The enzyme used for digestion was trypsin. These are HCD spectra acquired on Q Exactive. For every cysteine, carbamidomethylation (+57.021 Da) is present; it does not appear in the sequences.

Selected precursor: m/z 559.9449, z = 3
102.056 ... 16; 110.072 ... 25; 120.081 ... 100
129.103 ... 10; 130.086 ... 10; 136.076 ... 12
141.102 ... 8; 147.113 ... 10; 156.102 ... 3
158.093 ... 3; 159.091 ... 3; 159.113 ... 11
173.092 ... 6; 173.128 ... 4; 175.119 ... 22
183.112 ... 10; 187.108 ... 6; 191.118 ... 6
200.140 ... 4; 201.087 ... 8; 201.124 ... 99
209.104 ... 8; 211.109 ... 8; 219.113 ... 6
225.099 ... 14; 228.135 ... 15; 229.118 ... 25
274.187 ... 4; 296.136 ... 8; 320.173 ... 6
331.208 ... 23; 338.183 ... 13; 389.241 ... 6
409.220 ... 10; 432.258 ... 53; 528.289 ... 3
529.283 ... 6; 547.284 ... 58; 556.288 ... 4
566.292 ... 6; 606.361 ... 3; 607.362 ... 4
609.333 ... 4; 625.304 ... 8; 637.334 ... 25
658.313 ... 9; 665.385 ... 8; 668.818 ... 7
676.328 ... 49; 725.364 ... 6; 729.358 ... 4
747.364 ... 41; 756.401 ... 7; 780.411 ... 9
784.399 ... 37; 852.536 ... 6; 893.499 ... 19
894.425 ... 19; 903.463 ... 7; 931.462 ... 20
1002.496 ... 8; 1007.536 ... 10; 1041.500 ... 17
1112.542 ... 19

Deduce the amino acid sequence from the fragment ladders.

A neutral mass of 1676.813 Da follows from the precursor at m/z 559.9449 with charge 3+.

y series, read from the C-terminus, starting from water plus a proton (19.018):
y1 175.119: +156.101 = R
y2 274.187: +99.068 = V
y3 331.208: +57.021 = G
y4 432.258: +101.050 = T
y5 547.284: +115.026 = D
y6 676.328: +129.044 = E
y7 747.364: +71.036 = A
y8 894.425: +147.061 = F
y9 1041.500: +147.075 = F
y10 1112.542: +71.042 = A
Step from the final y ion to the whole peptide (MH+): 565.28 = an unassigned stretch

b series, read from the N-terminus, beginning at a proton (1.007):
b2 229.118: +228.111 = a mass that would fit D + L/I, or E + V, or M + P
b(n) 566.292: +337.174 = an unassigned stretch
b(n) 637.334: +71.042 = A
b(n) 784.399: +147.065 = F
b(n) 931.462: +147.063 = F
b(n) 1002.496: +71.034 = A

Putting the steps together: (228.111 Da)(337.174 Da)AFFAEDTGVR. This is not a full sequence.

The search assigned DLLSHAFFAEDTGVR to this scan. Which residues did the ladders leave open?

228.111 = DL (calculated 228.111)
337.174 = LSH (calculated 337.175)
Peptide mass: 1676.816 Da (calculated).

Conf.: secure, 99%
Marked peaks: 120.08 immonium F; 201.12 a2; 547.28 y5; 432.26 y4; 676.33 y6; 747.36 y7; 784.40 b7; 229.12 b2; 110.07 immonium H; 637.33 b6; 331.21 y3; 175.12 y1; 931.46 b8; 1112.54 y10; 894.43 y8; 1041.50 y9; 102.06 immonium E; 225.10 SH internal; 338.18 LSH internal; 409.22 LSHA internal; 658.31 y6-18; 1002.50 b9; 296.14 SHA internal; 209.10 HA internal; 211.11 b2-18; 625.30 y11^2; 201.09 AE internal; 756.40 a7; 668.82 y12^2; 725.36 y13^2; 566.29 b5; 320.17 LSH-18 internal; 191.12 AF-28 internal; 173.09 AE-28 internal; 219.11 AF internal; 609.33 a6; 274.19 y2; 729.36 y7-18; 158.09 y1-17
Another precursor seems to contribute: LNLDYLLEK (2+, m/z 560.82): 147.11 y1; 228.14 b2; 389.24 y3; 665.39 y5; 780.41 y6; 893.50 y7; 1007.54 y8